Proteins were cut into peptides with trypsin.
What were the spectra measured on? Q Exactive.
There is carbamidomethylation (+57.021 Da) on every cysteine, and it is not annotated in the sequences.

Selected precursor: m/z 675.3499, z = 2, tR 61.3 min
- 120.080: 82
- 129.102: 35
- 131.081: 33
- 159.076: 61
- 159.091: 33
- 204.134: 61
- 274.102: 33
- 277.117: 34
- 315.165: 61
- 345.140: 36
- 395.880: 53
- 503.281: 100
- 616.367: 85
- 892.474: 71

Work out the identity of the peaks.
y2 +GK	204.13
y5 +GLE	503.28
y6 +I	616.37
y8 +FE	892.47
b2 +AS	159.08
b4 +AD	345.14
y1-H2O	129.10
y3-H2O	315.17
a2	131.08
internal SAD	274.10
internal FE	277.12
immonium F	120.08

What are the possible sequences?
ASADLFEIGLEGK (very strong, 99%)

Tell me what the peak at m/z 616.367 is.
The annotation at m/z 616.367 is y6, which stands for the last 6 residues (IGLEGK), charge 1+.